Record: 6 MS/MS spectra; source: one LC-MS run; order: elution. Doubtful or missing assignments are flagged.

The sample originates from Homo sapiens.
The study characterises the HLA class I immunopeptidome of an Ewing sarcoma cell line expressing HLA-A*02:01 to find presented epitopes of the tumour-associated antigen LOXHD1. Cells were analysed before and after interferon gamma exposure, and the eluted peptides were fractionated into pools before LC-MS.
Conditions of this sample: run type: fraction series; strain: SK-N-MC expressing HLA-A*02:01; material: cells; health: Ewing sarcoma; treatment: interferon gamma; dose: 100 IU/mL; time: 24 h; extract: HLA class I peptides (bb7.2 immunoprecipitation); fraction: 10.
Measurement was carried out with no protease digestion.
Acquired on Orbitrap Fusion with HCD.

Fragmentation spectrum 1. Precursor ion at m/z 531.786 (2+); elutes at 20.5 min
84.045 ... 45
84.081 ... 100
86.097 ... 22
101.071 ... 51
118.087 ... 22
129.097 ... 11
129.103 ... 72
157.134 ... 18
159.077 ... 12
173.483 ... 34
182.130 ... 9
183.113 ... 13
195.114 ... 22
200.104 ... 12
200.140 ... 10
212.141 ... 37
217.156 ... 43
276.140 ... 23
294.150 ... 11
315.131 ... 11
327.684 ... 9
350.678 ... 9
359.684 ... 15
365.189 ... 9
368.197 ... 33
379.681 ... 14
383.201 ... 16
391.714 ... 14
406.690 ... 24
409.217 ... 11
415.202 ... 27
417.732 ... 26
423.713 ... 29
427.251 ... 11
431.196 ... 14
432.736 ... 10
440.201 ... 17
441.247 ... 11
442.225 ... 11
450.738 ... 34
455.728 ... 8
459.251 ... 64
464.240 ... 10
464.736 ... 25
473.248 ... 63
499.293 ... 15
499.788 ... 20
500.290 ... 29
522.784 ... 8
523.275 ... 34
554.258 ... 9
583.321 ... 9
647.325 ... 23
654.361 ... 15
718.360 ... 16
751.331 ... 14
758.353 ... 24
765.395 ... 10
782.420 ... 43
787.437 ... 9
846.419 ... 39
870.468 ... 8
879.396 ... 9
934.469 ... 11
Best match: KM[+15.9949]KQDAQVV - 0.95
Chemical formula: C44H79N13O15S
Intensity explained: 52%
Bonds covered: 6 of 8
Peak labels: {"Q-NH3 immonium": 84.045, "K-NH3 immonium": 84.081, "Q immonium": 101.071, "y1": 118.087, "b2-CH4SO": 212.141, "y2": 217.156, "b2": 276.140, "internal QDA": 315.131, "b6-H2O(2+)": 350.678, "b6(2+)": 359.684, "b7-NH3(2+)": 415.202, "b7(2+)": 423.713, "b8-H2O(2+)": 464.240, "b8-NH3(2+)": 464.736, "b8(2+)": 473.248, "prec-CH4SO(2+)": 499.788, "prec-H2O(2+)": 522.784, "prec-NH3(2+)": 523.275, "b5-CH4SO": 583.321, "b5": 647.325, "b6-CH4SO": 654.361, "b6": 718.360, "b7-CH4SO": 782.420, "y7": 787.437, "b7": 846.419, "y8-CH4SO": 870.468, "y8": 934.469}

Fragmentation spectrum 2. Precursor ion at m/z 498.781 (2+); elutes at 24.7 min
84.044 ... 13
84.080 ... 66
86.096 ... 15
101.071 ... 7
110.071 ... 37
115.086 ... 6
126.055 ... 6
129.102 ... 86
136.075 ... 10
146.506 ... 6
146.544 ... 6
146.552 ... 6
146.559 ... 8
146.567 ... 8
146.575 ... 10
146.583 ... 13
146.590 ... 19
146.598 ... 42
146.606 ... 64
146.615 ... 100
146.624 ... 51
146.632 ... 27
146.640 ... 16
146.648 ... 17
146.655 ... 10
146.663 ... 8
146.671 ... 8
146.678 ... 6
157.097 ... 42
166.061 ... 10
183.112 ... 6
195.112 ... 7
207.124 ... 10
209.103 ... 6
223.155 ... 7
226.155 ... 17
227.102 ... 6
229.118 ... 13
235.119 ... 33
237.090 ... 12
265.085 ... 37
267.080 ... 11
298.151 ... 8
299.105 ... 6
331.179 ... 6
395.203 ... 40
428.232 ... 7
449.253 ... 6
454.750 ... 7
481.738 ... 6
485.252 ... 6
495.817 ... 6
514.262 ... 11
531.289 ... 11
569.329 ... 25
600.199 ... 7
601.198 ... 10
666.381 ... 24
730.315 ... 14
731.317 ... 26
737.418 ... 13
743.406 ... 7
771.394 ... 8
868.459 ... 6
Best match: KMAPPPKEV - 0.90
Chemical formula: C45H77N11O12S
Intensity explained: 15%
Bonds covered: 4 of 8
Peak labels: {"E-H2O immonium": 84.044, "K-NH3 immonium": 84.080, "y2-H2O": 229.118, "b3": 331.179, "b4": 428.232, "y5": 569.329, "y6": 666.381, "y7": 737.418, "y8": 868.459}

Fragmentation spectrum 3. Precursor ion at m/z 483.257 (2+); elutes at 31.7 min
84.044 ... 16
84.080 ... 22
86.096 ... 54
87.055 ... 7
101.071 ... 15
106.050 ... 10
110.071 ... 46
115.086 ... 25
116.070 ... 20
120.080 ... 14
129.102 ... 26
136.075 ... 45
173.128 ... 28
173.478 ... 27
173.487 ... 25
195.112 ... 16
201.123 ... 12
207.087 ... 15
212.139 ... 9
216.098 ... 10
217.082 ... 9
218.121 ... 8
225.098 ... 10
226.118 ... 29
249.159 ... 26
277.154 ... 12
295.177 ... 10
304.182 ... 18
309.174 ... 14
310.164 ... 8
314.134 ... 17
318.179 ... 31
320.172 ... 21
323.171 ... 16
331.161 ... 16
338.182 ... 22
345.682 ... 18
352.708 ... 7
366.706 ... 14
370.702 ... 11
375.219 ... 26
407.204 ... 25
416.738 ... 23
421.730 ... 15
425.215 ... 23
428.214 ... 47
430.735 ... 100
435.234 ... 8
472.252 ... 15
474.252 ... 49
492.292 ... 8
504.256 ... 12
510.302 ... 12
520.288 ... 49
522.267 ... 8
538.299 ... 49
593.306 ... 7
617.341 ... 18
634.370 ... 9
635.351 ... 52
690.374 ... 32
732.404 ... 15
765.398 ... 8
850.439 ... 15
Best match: SLHSLPPQS - 0.95
Chemical formula: C42H68N12O14
Intensity explained: 64%
Bonds covered: 7 of 8
Peak labels: {"Q-NH3 immonium": 84.044, "L/I immonium": 86.096, "Q immonium": 101.071, "y1": 106.050, "H immonium": 110.071, "a2": 173.128, "internal PP": 195.112, "b2": 201.123, "internal HS-H2O": 207.087, "y2-H2O": 216.098, "y2-NH3": 217.082, "internal HS": 225.098, "internal PQ": 226.118, "b6-H2O(2+)": 309.174, "y3-NH3": 314.134, "b6(2+)": 318.179, "b3-H2O": 320.172, "internal PPQ": 323.171, "y3": 331.161, "b3": 338.182, "b7(2+)": 366.706, "b4-H2O": 407.204, "b8-H2O(2+)": 421.730, "b4": 425.215, "y4": 428.214, "b8(2+)": 430.735, "internal HSLP": 435.234, "prec-H2O(2+)": 474.252, "a5": 510.302, "b5-H2O": 520.288, "b5": 538.299, "b6-H2O": 617.341, "b6": 635.351, "b7": 732.404}

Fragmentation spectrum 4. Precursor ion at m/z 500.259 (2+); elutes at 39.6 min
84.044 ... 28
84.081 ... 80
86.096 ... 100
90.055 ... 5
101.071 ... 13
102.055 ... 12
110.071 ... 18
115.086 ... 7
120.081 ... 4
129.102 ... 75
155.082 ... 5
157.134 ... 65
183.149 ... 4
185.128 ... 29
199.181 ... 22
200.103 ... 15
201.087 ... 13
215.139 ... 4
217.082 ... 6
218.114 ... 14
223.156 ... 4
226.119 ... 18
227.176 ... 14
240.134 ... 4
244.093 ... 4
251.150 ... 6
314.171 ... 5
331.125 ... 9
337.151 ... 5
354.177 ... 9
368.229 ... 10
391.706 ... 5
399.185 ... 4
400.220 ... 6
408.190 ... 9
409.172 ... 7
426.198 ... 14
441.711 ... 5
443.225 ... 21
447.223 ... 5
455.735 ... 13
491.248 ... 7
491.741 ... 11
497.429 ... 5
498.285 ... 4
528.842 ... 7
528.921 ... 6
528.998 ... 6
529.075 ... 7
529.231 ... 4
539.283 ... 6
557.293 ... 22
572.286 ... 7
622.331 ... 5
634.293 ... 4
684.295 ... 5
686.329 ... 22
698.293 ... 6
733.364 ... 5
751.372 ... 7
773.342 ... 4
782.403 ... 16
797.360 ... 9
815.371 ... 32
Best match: VDVKDPQQA - 0.40; or LLSENPQQA - 0.30
Peak labels under the best match: {"Q-NH3 immonium": 84.044, "K-NH3 immonium": 84.081, "y1": 90.055, "Q immonium": 101.071, "y2-H2O": 200.103, "y2-NH3": 201.087, "y2": 218.114, "b3": 314.171, "b7(2+)": 391.706, "y4-NH3": 426.198, "y4": 443.225, "b8-NH3(2+)": 447.223, "b8(2+)": 455.735, "prec-NH3(2+)": 491.741, "b5-H2O": 539.283, "b5": 557.293, "b7": 782.403}

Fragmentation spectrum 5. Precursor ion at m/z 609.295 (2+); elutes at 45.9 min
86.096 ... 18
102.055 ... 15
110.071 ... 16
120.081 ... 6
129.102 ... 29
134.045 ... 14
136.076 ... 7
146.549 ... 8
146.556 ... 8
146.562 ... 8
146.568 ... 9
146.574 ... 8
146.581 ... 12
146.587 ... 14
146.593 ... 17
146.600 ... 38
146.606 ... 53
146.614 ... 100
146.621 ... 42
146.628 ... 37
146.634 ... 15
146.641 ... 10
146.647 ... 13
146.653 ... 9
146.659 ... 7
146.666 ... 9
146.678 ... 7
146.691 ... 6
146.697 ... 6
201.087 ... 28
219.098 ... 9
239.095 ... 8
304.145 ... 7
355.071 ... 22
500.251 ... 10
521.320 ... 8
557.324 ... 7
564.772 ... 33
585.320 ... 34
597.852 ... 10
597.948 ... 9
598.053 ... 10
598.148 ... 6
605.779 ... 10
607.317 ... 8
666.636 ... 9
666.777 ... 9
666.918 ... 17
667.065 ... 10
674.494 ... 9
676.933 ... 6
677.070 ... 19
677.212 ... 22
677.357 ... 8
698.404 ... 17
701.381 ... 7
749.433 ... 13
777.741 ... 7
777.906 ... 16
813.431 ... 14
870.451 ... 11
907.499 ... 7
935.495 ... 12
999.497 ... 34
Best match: RM[+15.9949]PAILDGEEA - 0.95
Chemical formula: C50H84N14O19S
Intensity explained: 27%
Bonds covered: 7 of 10
Peak labels: {"L/I immonium": 86.096, "E immonium": 102.055, "y2-H2O": 201.087, "y2": 219.098, "b2": 304.145, "b9(2+)": 500.251, "b5-CH4SO": 521.320, "a5": 557.324, "b10(2+)": 564.772, "b5": 585.320, "b6": 698.404, "b7-CH4SO": 749.433, "b7": 813.431, "b8": 870.451, "b9-CH4SO": 935.495, "b9": 999.497}

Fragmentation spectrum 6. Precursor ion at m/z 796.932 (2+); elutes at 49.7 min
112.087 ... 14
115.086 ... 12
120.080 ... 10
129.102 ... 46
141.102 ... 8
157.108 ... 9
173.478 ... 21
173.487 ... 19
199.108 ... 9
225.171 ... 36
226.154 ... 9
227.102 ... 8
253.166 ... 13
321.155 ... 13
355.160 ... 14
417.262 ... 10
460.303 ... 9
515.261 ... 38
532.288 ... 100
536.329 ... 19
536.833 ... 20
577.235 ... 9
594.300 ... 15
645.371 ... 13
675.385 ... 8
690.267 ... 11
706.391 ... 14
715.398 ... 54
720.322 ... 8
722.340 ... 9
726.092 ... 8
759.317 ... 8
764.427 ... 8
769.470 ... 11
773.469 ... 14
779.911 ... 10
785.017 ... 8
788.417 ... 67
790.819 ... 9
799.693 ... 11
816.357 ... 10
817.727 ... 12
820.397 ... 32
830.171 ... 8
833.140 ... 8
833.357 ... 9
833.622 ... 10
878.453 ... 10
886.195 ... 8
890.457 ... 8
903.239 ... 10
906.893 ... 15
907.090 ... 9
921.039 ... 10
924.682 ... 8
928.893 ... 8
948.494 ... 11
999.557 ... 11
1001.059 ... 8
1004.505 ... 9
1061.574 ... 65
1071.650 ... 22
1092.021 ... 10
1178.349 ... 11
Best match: RLFDIKPEQQRY - 0.99
Chemical formula: C72H113N21O20
Intensity explained: 45%
Bonds covered: 6 of 11
Peak labels: {"R-NH3 immonium": 112.087, "F immonium": 120.080, "internal PE-CO": 199.108, "internal KP": 226.154, "internal PE": 227.102, "b2-NH3": 253.166, "y2-NH3": 321.155, "internal PEQ": 355.160, "b3": 417.262, "b4-NH3": 515.261, "b4": 532.288, "y4": 594.300, "b5": 645.371, "b11(2+)": 706.391, "b6": 773.469, "prec-NH3(2+)": 788.417, "y6": 820.397, "y7": 948.494, "b8": 999.557, "y8": 1061.574}